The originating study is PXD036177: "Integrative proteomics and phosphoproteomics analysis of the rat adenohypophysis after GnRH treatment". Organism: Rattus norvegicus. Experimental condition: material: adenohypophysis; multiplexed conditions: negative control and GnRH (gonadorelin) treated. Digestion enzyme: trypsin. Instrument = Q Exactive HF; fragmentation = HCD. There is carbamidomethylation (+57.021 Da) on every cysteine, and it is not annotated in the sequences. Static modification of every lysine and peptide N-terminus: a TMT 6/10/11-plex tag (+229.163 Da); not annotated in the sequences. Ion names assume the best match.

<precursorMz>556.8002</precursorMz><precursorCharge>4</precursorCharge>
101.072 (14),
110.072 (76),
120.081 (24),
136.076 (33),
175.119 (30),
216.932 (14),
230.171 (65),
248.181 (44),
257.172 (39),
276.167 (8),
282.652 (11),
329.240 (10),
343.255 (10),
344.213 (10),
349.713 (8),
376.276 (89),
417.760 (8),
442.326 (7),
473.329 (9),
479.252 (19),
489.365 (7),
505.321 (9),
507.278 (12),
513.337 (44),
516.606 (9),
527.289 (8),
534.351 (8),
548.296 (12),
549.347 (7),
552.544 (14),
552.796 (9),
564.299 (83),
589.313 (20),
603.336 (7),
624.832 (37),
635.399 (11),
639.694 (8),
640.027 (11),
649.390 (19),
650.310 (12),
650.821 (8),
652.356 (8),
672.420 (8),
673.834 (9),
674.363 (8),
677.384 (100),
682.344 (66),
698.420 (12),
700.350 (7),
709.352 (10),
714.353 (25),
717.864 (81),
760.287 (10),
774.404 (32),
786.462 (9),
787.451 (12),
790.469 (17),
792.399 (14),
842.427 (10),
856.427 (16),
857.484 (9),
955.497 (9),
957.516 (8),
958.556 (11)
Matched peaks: immonium Q = 101.07; immonium H = 110.07; immonium Y = 136.08; tag ion = 230.17; y2^2 = 257.17; b1 = 344.21; y4^2 = 349.71; y1 = 376.28; b2 = 507.28; y2 = 513.34; y12^3 = 516.61; prec-NH3^4 = 552.54; prec-NH3^4+i = 552.80; b3 = 564.30; y8^2 = 589.31; y9^2 = 624.83; a4 = 649.39; y10-NH3^2 = 673.83; b4 = 677.38; y10^2 = 682.34; y4 = 698.42; y11-NH3^2 = 709.35; y11^2 = 717.86; y12^2 = 774.40; b5 = 790.47
Best match: NYGILADATEQVGQHK with a sodium ion in place of a proton (+21.982 Da) (unlocalised) [0.90]